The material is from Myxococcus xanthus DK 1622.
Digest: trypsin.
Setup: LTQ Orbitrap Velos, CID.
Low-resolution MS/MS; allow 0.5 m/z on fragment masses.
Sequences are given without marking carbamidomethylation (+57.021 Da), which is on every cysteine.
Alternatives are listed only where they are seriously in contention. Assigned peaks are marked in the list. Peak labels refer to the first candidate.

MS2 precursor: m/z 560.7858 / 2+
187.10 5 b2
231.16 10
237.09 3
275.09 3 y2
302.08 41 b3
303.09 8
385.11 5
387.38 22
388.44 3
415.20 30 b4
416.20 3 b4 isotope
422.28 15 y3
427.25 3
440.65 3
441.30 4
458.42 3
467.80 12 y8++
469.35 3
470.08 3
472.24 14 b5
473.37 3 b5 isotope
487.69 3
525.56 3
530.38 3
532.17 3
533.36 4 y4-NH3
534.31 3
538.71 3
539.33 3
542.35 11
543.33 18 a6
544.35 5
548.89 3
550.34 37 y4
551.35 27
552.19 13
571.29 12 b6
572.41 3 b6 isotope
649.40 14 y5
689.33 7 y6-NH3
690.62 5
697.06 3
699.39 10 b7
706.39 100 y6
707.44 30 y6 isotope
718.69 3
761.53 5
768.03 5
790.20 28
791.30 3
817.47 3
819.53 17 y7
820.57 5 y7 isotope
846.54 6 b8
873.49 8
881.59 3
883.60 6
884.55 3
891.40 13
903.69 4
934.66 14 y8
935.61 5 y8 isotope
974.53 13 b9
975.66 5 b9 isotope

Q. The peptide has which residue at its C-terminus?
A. K = lysine.

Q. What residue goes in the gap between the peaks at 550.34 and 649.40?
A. That is a gap of 99.06, so it matches valine (V) (residue mass 99.07).

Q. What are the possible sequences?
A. {"DADIGVQFQK": "99%"}

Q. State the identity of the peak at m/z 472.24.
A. Ion b5 is the peak at m/z 472.24: the first 5 residues (DADIG), charge 1+.

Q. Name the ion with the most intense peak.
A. Peak at m/z 706.39, assigned y6: the last 6 residues (GVQFQK), charge 1+.

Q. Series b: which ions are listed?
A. b2, b3, b4, b5, b6, b7, b8 and b9.